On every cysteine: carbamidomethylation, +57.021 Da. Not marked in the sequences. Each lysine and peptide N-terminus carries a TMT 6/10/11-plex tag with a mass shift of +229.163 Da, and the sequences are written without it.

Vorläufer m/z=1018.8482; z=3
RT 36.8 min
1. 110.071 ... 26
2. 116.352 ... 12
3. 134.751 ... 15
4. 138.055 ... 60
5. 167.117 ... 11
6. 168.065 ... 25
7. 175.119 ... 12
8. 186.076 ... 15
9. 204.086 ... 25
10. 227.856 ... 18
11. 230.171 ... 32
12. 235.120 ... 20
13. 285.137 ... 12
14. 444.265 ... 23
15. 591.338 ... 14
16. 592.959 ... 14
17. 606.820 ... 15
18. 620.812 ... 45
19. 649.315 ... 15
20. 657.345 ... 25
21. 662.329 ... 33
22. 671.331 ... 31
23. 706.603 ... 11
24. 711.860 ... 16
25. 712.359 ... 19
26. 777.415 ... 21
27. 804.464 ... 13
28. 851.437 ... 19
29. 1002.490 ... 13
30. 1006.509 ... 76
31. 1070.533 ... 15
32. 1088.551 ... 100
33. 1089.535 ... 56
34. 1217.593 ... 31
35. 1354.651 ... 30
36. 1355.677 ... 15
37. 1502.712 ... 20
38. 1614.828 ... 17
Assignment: VDFGQTEPHTVLFHEPGSSSVWVGGR
P(correct): 0.90
Modifications: only the fixed ones
Molecular formula: C135[13C]4H205N36[15N]O41
Calculated monoisotopic mass: 3053.5198 Da
Mass error: +1.0 ppm
Species: Homo sapiens
Measured neutral mass: 3053.523 Da
Order not shown by the fragments: V1-D2, G4-T6, P8-H9, P16-G25
Fragment ions:
- imm(H), 110.071
- y(1), 175.119
- cleaved tag, 230.171
- int. PH, 235.120
- int. FH, 285.137
- b(2), 444.265
- b(3), 591.338
- b(9) 2+, 620.812
- b(10)-H2O 2+, 662.329
- b(10) 2+, 671.331
- b(11)-H2O 2+, 711.860
- b(11)-NH3 2+, 712.359
- b(12) 2+, 777.415
- b(7), 1006.509
- y(11)-H2O, 1070.533
- y(11), 1088.551
- y(20) 2+, 1089.535
- y(12), 1217.593
- y(13), 1354.651
- y(15), 1614.828

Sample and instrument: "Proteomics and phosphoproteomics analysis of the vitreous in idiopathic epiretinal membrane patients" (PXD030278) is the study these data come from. Organism(s): Homo sapiens. Sample conditions: material: vitreous humor. Protein digestion was performed with trypsin. Mass spectrometer: Orbitrap Exploris 480. Fragmentation method: HCD.